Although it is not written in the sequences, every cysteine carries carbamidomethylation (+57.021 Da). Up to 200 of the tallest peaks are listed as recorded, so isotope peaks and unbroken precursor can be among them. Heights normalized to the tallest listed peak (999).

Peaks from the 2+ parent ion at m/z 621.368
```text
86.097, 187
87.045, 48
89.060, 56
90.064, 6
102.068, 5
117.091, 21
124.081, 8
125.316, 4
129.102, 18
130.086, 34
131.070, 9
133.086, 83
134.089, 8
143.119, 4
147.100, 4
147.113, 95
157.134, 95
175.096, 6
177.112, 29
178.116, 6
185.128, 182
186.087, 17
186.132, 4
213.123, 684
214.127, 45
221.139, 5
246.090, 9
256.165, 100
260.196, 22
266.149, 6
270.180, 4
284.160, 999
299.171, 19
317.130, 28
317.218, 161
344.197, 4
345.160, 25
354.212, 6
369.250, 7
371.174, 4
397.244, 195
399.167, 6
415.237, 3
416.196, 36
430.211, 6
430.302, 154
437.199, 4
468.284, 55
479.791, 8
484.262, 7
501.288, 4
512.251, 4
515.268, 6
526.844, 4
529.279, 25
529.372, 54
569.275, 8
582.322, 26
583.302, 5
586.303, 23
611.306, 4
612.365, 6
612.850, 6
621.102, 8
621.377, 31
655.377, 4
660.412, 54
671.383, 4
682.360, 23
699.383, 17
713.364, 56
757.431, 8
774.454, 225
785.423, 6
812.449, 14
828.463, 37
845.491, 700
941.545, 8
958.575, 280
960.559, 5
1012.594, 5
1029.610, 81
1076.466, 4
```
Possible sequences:
1. [+27.9949]-ALAIANMVLGLK: high, 90%
Calculated monoisotopic mass: 1240.7213 Da
Explained intensity: 88%
Bond coverage: 10 of 11
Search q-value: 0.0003
Precursor neutral mass: 1240.721 Da
Assigned peaks:
86.097  imm. L/I
129.102  y(1)-H2O+
130.086  y(1)-NH3+
147.113  y(1)+
185.128  a(2)+
186.087  int AN
186.132  a(2)+ isotope
213.123  b(2)+
214.127  b(2)+ isotope
246.090  int NM
256.165  a(3)+
260.196  y(2)+
266.149  b(3)-H2O+
270.180  int VLG
284.160  b(3)+
299.171  int IAN
317.130  int ANM
317.218  y(3)+
344.197  int MVL
345.160  int NMV
369.250  a(4)+
397.244  b(4)+
416.196  int ANMV
430.211  int IANM
430.302  y(4)+
468.284  b(5)+
479.791  y(9)++
529.372  y(5)+
582.322  b(6)+
612.365  p-H2O++
612.850  p-NH3++
660.412  y(6)+
713.364  b(7)+
757.431  y(7)-NH3+
774.454  y(7)+
828.463  y(8)-NH3+
845.491  y(8)+
941.545  y(9)-NH3+
958.575  y(9)+
1012.594  y(10)-NH3+
1029.610  y(10)+

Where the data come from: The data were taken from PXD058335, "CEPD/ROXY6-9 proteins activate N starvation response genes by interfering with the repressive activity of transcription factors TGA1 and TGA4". The sample was taken from Arabidopsis thaliana. Experimental condition: strain: Col-0; material: root; treatment: biotin 150 µM, 1 h; extract: streptavidin pull-down of biotinylated proteins. Digestion protease: trypsin. Acquisition instrument: Q Exactive HF. Where isotope peaks gave a fragment's charge, it was converted to its singly charged m/z.